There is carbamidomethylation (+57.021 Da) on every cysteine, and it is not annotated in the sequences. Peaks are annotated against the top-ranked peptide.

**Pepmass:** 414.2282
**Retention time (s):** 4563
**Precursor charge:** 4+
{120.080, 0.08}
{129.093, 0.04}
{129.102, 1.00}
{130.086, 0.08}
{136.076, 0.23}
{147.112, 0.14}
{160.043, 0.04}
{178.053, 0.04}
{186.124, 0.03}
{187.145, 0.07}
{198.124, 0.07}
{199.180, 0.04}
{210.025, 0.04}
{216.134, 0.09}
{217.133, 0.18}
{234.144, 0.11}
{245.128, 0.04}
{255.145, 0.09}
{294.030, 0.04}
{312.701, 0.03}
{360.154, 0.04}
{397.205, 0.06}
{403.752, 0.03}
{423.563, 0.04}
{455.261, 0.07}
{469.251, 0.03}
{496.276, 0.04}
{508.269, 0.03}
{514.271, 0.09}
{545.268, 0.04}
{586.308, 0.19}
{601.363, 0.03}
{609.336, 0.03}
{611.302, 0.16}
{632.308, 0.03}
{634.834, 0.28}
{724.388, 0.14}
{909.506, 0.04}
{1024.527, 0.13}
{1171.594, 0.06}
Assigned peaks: 147.11 y1 | 234.14 y2 | 397.21 y3 | 496.28 y4 | 611.30 y5 | 724.39 y6 | 909.51 y8 | 455.26 y8++ | 1024.53 y9 | 1171.59 y10 | 586.31 y10++ | 634.83 y11++ | 423.56 y11+++ | 514.27 y14+++ | 129.10 y1-H2O | 130.09 y1-NH3 | 216.13 y2-H2O | 186.12 int GK | 217.13 int PF-CO | 245.13 int PF | 360.15 int PFN[+0.9840] | 545.27 int PFN[+0.9840]GK | 120.08 imm(F) | 136.08 imm(Y)
Rank 1: IGSKPFN[+0.9840]GKLDVYSK, secure
Mods: deamidation on N7; Molecular formula: C76H120N18O23; Theoretical neutral mass: 1652.8774 Da; Precursor mass error: +3.8 ppm; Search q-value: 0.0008; Neutral mass: 1652.884 Da; Order not fixed by the main ion series: G2-K4, G8-K9

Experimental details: Sample origin: Arabidopsis thaliana. The sample: strain: Col-0; material: flower buds. Enzyme: trypsin. The spectra were recorded on Q Exactive.